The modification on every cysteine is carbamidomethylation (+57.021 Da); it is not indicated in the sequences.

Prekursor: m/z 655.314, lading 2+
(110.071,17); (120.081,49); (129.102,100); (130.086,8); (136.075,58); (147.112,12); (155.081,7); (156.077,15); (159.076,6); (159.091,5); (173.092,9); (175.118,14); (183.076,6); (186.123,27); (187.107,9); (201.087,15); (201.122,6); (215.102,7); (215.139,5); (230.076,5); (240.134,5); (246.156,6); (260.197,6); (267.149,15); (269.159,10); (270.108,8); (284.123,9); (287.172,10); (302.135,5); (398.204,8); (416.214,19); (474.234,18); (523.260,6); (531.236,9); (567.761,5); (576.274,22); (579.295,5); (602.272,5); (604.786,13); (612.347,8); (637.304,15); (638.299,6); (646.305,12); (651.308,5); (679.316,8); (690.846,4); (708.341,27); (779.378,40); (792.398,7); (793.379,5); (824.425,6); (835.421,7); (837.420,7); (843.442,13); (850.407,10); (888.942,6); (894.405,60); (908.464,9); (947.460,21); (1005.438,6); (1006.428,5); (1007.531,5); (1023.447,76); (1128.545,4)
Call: TGKEDAANNYAR - 0.90
Modified residues: none
Elemental formula: C53H84N18O21
Share of listed intensity explained: 49%
Bonds covered: 10 of 11
Neutral mass: 1308.613 Da
Cleavage: one end was not made by the enzyme
Residues whose order the peaks leave open: N9-Y10
Fragment matches:
- 136.08: Imm-Y
- 159.08: b2
- 175.12: y1
- 186.12: internal-GK
- 246.16: y2
- 269.16: b3-H2O
- 287.17: b3
- 398.20: b4-H2O
- 416.21: b4
- 523.26: y4
- 531.24: b5
- 567.76: y10-NH3(2+)
- 576.27: y10(2+)
- 602.27: b6
- 604.79: y11(2+)
- 637.30: y5
- 646.31: parent-H2O(2+)
- 708.34: y6
- 779.38: y7
- 894.41: y8
- 1005.44: y9-H2O
- 1006.43: y9-NH3
- 1023.45: y9

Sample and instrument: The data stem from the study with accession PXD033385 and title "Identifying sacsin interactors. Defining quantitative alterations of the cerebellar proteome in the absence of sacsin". Species in the dataset: Homo sapiens and Mus musculus. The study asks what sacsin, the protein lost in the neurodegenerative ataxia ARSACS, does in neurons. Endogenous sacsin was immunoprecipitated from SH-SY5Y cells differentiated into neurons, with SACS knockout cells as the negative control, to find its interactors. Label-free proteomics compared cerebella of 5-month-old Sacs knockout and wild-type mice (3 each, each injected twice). Recorded for this sample: strain: C57BL/6; material: cerebellum; genotype: Sacs knockout; extract: whole tissue lysate (8 M urea); method: Orbitrap Exploris 480. Digestion of the proteins employed trypsin. Fragmentation by HCD.